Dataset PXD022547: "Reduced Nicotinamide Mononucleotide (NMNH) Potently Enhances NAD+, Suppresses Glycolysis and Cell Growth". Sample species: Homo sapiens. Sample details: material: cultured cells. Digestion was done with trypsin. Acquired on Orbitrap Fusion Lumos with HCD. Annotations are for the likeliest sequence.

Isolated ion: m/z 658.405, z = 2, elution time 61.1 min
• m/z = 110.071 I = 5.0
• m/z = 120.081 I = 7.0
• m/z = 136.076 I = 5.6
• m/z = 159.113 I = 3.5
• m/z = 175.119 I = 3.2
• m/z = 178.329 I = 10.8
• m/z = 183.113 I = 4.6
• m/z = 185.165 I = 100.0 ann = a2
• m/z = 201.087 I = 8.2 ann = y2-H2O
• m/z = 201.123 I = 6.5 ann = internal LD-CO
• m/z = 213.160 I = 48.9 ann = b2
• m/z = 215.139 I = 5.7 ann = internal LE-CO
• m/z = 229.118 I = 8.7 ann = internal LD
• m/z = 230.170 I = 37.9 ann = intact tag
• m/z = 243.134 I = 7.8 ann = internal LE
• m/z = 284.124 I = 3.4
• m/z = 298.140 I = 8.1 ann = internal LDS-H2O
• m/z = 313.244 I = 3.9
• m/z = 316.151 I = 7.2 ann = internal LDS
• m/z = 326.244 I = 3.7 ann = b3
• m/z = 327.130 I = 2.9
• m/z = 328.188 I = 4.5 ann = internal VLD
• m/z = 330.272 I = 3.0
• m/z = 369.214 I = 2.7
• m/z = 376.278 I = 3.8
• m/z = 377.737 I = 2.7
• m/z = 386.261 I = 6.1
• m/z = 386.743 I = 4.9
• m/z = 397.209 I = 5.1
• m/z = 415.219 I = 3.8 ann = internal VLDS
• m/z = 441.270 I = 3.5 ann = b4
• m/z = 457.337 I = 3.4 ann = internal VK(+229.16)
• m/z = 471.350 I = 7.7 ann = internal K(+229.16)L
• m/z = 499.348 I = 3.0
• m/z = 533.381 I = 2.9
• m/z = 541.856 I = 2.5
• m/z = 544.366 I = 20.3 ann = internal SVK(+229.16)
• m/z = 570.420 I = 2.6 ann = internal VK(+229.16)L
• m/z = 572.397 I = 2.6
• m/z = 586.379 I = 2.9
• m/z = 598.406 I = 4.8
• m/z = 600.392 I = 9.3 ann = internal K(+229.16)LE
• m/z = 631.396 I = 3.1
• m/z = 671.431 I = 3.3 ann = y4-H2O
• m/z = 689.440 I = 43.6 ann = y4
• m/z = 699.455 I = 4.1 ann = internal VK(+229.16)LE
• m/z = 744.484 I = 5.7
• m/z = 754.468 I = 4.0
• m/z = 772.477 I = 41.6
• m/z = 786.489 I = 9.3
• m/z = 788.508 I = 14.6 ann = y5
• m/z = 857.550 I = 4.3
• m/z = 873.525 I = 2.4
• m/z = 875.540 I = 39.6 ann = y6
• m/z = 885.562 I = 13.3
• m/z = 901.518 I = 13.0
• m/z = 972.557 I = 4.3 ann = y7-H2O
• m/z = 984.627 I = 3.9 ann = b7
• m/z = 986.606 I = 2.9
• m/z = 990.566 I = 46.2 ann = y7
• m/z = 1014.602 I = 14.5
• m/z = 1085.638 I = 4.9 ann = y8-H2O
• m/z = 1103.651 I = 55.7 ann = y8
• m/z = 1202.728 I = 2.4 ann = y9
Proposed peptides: {"LVLDSVK(+229.16)LEA": "confident"}
PTMs: a TMT 6/10/11-plex tag on K7; Chemical formula: C57[13C]4H107N12[15N]O18; Monoisotopic mass: 1314.7962 Da; Intensity explained: 71%; Backbone bonds with an ion: 7 of 9; Protein: Tubulin-specific chaperone A (TBCA, O75347); Organism: Homo sapiens; Measured neutral mass: 1314.795 Da